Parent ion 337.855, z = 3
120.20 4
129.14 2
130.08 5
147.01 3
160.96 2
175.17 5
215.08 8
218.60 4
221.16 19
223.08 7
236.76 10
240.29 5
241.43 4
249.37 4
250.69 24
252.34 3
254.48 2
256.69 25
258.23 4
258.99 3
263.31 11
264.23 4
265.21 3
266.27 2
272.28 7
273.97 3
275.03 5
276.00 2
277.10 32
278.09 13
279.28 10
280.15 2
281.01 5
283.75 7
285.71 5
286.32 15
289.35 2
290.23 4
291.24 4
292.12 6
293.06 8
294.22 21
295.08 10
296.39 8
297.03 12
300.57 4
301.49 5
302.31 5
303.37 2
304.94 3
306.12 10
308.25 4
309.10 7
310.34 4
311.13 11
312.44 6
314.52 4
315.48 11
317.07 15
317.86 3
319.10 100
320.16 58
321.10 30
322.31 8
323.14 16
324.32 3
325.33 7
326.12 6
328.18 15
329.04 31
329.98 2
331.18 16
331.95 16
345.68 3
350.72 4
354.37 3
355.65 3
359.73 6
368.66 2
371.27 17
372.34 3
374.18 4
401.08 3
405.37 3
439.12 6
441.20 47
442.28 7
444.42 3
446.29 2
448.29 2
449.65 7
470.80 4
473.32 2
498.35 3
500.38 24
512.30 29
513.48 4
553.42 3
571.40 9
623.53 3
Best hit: KELEAFFK
Confidence: high, 99%
Modified residues: none
Elemental formula: C49H74N10O13
Calculated mass: 1010.5437 Da
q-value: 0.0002
Measured neutral mass: 1010.543 Da
Stretches of unproven order: K1-E2, F7-K8
Peaks accounted for:
120.20,Imm-F
221.16,y3++
250.69,b4++
256.69,y4++
258.23,b2+
277.10,b5-H2O++ or y2-NH3+
286.32,b5++
294.22,y2+
371.27,b3+
372.34,b3+ M+1
441.20,y3+
500.38,b4+
512.30,y4+
513.48,y4+ M+1
571.40,b5+

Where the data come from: Species listed for the study: Bathymodiolus thermophilus and Bathymodiolus azoricus. Peptides were produced with trypsin as the protease. Low-resolution MS/MS; allow 0.5 m/z on fragment masses.